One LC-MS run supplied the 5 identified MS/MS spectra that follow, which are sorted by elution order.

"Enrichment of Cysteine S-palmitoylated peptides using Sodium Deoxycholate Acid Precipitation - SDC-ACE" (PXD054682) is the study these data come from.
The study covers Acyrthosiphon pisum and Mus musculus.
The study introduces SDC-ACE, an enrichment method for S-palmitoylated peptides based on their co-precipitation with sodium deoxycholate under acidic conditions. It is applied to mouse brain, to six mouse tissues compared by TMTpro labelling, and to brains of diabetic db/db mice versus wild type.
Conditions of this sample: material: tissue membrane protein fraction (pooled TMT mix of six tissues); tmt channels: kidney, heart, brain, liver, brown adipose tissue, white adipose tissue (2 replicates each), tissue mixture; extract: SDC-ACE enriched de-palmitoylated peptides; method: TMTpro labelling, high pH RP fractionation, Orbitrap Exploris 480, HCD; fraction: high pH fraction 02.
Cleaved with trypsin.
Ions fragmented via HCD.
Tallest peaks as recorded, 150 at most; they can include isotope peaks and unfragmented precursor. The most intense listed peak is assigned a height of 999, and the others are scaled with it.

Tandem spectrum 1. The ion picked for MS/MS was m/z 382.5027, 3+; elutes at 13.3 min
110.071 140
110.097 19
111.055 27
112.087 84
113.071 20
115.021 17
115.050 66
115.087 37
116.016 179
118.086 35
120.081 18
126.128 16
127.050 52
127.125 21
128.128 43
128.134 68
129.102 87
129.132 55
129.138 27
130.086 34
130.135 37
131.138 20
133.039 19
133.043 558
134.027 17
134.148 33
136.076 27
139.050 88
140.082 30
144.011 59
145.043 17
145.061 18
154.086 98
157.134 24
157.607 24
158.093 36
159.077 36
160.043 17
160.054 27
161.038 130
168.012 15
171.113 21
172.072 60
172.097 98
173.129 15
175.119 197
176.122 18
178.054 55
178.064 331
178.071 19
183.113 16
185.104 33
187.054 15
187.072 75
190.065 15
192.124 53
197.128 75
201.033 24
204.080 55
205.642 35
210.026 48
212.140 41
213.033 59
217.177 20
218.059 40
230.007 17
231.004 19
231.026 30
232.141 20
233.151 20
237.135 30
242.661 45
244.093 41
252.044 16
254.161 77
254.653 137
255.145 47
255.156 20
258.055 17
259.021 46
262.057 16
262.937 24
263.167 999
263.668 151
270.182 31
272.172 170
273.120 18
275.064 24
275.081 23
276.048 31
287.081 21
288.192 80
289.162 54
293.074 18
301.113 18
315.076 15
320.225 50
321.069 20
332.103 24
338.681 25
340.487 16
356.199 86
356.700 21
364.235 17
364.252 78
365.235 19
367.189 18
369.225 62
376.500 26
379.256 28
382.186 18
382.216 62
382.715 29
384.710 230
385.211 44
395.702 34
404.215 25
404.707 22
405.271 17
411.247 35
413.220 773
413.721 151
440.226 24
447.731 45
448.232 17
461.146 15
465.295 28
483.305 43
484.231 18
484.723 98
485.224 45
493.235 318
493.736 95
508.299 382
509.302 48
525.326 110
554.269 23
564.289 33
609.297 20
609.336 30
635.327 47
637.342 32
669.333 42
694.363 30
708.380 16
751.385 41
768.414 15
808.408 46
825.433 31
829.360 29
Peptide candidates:
1) C(cam)C(cam)GGGEPRPR [99%]
Labelled peaks: immonium R-NH3 = 112.09, int GG = 115.05, a1 = 133.04, y1-NH3 = 158.09, int GE-CO = 159.08, int GGG = 172.07, y1 = 175.12, y1 13C = 176.12, int GE = 187.07, int C(cam)G-CO = 190.07, int C(cam)G = 218.06, int GGE = 244.09, y2-H2O = 254.16, y4-NH3 2+ = 254.65, y2-NH3 = 255.15, y4-NH3 2+ 13C = 255.16, y4 2+ = 263.17, y4 2+ 13C = 263.67, y2 = 272.17, int C(cam)GG = 275.08, a2 = 293.07, int GGGE = 301.11, b2 = 321.07, int C(cam)GGG = 332.10, y6 2+ = 356.20, y6 2+ 13C = 356.70, prec-H2O 3+ = 376.50, y7 2+ = 384.71, y7 2+ 13C = 385.21, y8-H2O 2+ = 404.22, y8-NH3 2+ = 404.71, y3-NH3 = 411.25, y8 2+ = 413.22, y8 2+ 13C = 413.72, int GEPR = 440.23, y9-H2O 2+ = 484.23, y9-NH3 2+ = 484.72, y9-NH3 2+ 13C = 485.22, y9 2+ = 493.24, y9 2+ 13C = 493.74, y4-NH3 = 508.30, y4-NH3 13C = 509.30, y4 = 525.33, y5-NH3 = 637.34, y6-NH3 = 694.36, y7-NH3 = 751.39, y7 = 768.41, y8-NH3 = 808.41, y8 = 825.43

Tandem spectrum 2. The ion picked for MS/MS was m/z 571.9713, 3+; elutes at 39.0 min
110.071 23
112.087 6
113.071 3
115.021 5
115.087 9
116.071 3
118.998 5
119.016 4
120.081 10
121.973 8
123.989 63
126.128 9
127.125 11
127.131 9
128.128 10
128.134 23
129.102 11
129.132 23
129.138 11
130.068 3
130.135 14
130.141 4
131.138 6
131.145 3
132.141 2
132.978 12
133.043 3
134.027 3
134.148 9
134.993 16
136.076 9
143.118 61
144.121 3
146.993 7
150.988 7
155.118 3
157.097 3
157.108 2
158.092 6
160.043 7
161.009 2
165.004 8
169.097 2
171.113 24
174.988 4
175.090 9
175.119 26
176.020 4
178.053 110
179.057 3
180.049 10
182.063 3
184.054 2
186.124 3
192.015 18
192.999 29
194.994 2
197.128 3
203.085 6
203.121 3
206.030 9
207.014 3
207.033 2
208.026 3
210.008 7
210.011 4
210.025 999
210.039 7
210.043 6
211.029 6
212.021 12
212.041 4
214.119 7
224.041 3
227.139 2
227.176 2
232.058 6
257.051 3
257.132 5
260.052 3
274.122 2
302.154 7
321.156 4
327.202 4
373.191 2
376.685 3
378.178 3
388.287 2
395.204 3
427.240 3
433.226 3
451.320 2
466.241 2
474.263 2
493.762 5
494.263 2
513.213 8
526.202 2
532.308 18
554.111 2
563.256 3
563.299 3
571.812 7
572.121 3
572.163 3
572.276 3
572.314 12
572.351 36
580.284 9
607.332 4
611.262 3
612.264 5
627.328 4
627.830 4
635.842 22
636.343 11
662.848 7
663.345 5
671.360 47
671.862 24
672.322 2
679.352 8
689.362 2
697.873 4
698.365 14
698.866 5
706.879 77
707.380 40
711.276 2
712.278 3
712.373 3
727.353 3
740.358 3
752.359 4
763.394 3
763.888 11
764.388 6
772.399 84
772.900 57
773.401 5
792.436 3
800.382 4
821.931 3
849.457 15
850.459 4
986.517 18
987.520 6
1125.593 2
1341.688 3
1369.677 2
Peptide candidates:
1) AVMAAGARHGLVNAGYR [90%]
Labelled peaks: immonium H = 110.07, immonium R-NH3 = 112.09, immonium Y = 136.08, a2 = 143.12, a2 13C = 144.12, y1-H2O = 157.11, y1-NH3 = 158.09, b2 = 171.11, y1 = 175.12, int MAA = 274.12, b3 = 302.15, y2-NH3 = 321.16, int LVN = 327.20, b4 = 373.19, y3-NH3 = 378.18, y3 = 395.20, b9 2+ = 433.23, y4 = 466.24, y9 2+ = 493.76, y9 2+ 13C = 494.26, y5-NH3 = 563.26, y10-NH3 2+ = 563.30, y5 = 580.28, y11 2+ = 607.33, y12-NH3 2+ = 627.33, y12-NH3 2+ 13C = 627.83, y12 2+ = 635.84, y12 2+ 13C = 636.34, y13-NH3 2+ = 662.85, y13-NH3 2+ 13C = 663.35, y13 2+ = 671.36, y13 2+ 13C = 671.86, y6 = 679.35, y14-NH3 2+ = 698.37, y14-NH3 2+ 13C = 698.87, y14 2+ = 706.88, y14 2+ 13C = 707.38, y15-NH3 2+ = 763.89, y15-NH3 2+ 13C = 764.39, y15 2+ = 772.40, y15 2+ 13C = 772.90, y15 2+ 13C2 = 773.40, y7 = 792.44, y16 2+ = 821.93, y8 = 849.46, y8 13C = 850.46, y9 = 986.52, y9 13C = 987.52, y10-NH3 = 1125.59

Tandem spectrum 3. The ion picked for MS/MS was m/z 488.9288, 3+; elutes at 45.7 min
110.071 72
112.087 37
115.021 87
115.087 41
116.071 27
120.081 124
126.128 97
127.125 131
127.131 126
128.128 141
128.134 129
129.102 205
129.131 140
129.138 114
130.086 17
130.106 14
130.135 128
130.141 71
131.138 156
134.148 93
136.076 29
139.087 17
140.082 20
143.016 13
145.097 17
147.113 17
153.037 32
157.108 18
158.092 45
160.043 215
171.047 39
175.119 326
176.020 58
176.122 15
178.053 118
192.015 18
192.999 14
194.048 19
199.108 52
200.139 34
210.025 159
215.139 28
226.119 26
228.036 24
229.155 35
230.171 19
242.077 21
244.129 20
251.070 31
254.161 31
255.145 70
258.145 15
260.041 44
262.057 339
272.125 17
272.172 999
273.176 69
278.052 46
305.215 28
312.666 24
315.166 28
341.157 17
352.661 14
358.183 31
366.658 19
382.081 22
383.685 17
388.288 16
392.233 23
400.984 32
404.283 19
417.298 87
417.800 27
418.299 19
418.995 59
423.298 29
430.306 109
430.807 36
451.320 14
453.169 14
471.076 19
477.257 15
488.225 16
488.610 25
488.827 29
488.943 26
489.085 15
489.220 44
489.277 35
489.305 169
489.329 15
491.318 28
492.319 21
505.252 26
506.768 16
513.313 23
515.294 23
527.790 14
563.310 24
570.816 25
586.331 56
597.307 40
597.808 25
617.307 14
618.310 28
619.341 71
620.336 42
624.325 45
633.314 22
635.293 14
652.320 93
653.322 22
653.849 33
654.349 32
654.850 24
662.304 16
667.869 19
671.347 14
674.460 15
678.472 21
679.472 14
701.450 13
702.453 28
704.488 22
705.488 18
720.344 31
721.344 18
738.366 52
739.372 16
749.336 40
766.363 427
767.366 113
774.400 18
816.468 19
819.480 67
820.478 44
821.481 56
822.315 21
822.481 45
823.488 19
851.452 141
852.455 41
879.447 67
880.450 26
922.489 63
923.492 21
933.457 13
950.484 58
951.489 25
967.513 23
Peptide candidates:
1) NSRFFNIAKDPR [99%]
Labelled peaks: immonium R-NH3 = 112.09, immonium F = 120.08, y1-H2O = 157.11, y1-NH3 = 158.09, y1 = 175.12, y1 13C = 176.12, y2-H2O = 254.16, y2-NH3 = 255.15, y2 = 272.17, y2 13C = 273.18, int AKD = 315.17, b3-NH3 = 341.16, b3 = 358.18, b6 2+ = 383.69, a4 = 477.26, b4 = 505.25, y4 = 515.29, y5 = 586.33, b10 2+ = 597.31, b10 2+ 13C = 597.81, a5 = 624.33, b5-NH3 = 635.29, b5 = 652.32, b5 13C = 653.32, a6 = 738.37, a6 13C = 739.37, b6-NH3 = 749.34, b6 = 766.36, b6 13C = 767.37, a7 = 851.45, a7 13C = 852.46, b7 = 879.45, b7 13C = 880.45, a8 = 922.49, a8 13C = 923.49, b8-NH3 = 933.46, b8 = 950.48, b8 13C = 951.49

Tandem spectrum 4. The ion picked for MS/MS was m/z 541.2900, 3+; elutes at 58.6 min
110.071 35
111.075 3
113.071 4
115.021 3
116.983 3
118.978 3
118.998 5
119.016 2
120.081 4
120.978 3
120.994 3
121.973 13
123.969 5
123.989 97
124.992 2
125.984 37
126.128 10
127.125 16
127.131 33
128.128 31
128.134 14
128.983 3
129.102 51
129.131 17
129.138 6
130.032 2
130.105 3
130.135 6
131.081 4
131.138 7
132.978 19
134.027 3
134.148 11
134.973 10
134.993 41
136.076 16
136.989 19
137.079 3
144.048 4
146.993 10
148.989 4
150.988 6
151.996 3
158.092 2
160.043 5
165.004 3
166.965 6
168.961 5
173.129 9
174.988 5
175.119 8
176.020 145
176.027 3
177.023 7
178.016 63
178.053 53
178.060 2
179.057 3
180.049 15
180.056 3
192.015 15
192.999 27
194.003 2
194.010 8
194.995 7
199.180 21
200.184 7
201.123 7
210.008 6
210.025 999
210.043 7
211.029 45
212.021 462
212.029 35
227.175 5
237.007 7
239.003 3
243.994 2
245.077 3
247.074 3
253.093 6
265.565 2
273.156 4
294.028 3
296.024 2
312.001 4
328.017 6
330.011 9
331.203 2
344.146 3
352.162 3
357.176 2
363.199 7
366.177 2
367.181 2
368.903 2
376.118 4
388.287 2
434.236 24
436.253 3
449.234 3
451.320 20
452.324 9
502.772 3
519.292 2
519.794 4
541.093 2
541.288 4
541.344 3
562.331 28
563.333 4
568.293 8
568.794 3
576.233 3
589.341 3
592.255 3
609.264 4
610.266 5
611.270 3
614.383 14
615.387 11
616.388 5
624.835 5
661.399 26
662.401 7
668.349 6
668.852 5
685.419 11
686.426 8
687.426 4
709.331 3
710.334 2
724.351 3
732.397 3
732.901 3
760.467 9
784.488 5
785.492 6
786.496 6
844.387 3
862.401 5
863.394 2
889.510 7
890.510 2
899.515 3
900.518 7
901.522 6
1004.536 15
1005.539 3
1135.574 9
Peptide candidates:
1) GTKSLMDEVVKATSR [90%]
Labelled peaks: a2 = 131.08, y1-NH3 = 158.09, y1 = 175.12, y5-NH3 2+ = 273.16, y6 2+ = 331.20, b4-NH3 = 357.18, y3 = 363.20, y4 = 434.24, y8-H2O 2+ = 436.25, y9 2+ = 502.77, prec 3+ = 541.29, y5 = 562.33, y5 13C = 563.33, y10 2+ = 568.29, y10 2+ 13C = 568.79, y11 2+ = 624.84, y6 = 661.40, y6 13C = 662.40, y12 2+ = 668.35, y12 2+ 13C = 668.85, y13 2+ = 732.40, y13 2+ 13C = 732.90, y7 = 760.47, b8-H2O = 844.39, b8 = 862.40, y8 = 889.51, y8 13C = 890.51, y9 = 1004.54, y9 13C = 1005.54, y10 = 1135.57

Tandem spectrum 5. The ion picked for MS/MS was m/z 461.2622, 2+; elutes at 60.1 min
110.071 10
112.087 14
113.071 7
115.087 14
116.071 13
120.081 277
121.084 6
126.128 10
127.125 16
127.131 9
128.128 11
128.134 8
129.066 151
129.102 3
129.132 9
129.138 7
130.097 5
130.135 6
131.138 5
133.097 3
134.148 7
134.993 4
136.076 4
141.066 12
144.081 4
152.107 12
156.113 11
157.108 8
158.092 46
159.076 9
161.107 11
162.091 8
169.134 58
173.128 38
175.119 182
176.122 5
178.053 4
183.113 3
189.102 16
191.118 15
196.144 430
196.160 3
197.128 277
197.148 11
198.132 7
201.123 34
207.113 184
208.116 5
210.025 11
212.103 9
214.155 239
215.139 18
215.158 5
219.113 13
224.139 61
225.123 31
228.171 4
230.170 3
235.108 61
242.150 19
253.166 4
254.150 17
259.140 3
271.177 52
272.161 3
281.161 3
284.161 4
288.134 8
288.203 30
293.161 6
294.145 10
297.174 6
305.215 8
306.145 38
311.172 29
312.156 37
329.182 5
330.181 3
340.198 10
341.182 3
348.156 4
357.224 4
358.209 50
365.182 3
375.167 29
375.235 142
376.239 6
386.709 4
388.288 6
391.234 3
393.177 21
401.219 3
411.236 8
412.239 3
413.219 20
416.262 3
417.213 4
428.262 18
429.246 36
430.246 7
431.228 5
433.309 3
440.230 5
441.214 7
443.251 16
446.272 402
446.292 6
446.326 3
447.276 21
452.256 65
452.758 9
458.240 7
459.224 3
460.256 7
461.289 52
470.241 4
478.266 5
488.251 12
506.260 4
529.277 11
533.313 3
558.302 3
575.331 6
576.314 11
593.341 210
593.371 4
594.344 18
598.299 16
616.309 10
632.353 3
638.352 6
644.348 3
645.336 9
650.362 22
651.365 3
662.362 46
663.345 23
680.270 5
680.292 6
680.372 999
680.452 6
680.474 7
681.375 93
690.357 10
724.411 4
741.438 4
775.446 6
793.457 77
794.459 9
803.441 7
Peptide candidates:
1) QISFASLR [99%]
Labelled peaks: immonium R-NH3 = 112.09, immonium F = 120.08, immonium F 13C = 121.08, int AS-H2O = 141.07, y1-H2O = 157.11, y1-NH3 = 158.09, int AS = 159.08, int IS-CO = 173.13, y1 = 175.12, y1 13C = 176.12, int IS-H2O = 183.11, int FA-CO = 191.12, int IS = 201.12, int SF-CO = 207.11, int SF-CO 13C = 208.12, a2 = 214.16, a2 13C = 215.16, int FA = 219.11, b2-H2O = 224.14, b2-NH3 = 225.12, int SF = 235.11, b2 = 242.15, int ASL-H2O = 254.15, y2-NH3 = 271.18, int ASL = 272.16, int SFA-H2O = 288.13, y2 = 288.20, y5 2+ = 297.17, int SFA = 306.15, b3-H2O = 311.17, b3-NH3 = 312.16, b3 = 329.18, y3-H2O = 357.22, y3-NH3 = 358.21, y3 = 375.24, y3 13C = 376.24, int SFAS = 393.18, y4-H2O = 428.26, y4-NH3 = 429.25, y4-NH3 13C = 430.25, y4 = 446.27, y4 13C = 447.28, prec-H2O 2+ = 452.26, prec-H2O 2+ 13C = 452.76, b4-H2O = 458.24, b4-NH3 = 459.22, b5-H2O = 529.28, y5-H2O = 575.33, y5-NH3 = 576.31, y5 = 593.34, y5 13C = 594.34, b6-H2O = 616.31, y6-H2O = 662.36, y6-NH3 = 663.35, y6 = 680.37, y6 13C = 681.38, y7-H2O = 775.45, y7 = 793.46, y7 13C = 794.46